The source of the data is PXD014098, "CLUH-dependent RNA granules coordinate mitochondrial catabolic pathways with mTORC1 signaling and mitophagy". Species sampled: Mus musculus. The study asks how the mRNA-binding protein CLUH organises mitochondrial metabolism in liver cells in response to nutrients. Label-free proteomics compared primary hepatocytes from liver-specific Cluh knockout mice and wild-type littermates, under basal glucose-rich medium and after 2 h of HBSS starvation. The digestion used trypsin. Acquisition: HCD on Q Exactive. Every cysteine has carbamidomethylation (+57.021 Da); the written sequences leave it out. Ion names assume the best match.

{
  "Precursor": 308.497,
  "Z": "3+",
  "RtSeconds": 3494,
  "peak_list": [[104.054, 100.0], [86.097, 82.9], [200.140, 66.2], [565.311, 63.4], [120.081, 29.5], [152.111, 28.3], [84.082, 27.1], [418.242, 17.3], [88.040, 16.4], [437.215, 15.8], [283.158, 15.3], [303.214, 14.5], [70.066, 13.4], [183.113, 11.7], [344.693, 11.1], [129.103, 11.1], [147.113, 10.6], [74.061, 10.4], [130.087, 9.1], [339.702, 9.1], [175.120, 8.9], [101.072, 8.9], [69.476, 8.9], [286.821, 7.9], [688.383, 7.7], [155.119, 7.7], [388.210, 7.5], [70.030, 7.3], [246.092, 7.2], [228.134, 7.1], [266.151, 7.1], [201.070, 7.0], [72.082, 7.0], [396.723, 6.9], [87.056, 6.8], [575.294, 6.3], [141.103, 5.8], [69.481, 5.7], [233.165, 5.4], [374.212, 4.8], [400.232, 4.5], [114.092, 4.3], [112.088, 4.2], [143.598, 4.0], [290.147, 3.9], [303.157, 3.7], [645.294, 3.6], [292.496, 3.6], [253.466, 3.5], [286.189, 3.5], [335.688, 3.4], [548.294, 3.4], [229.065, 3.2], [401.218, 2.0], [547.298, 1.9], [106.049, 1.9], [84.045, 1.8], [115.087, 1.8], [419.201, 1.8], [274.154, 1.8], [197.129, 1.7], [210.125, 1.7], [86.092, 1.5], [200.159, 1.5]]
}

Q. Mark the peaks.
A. 74.061 y1++, 84.082 imm K-NH3, 86.097 imm L/I, 87.056 imm N, 88.040 imm D, 104.054 imm M, 112.088 imm R-NH3, 120.081 imm F, 129.103 y1-H2O+, 130.087 y1-NH3+, 143.598 y2-NH3++, 147.113 y1+, 152.111 y2++, 200.140 int NI-CO, 228.134 int NI, 229.065 b2-NH3+, 246.092 b2+, 274.154 y4-H2O++, 283.158 y4++, 286.189 y2-NH3+, 303.214 y2+, 339.702 y5++, 388.210 y6-NH3++, 396.723 y6++, 400.232 y3-H2O+, 401.218 y3-NH3+, 418.242 y3+, 547.298 y4-H2O+, 565.311 y4+

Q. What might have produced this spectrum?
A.
- MNIFDRK, probability 0.99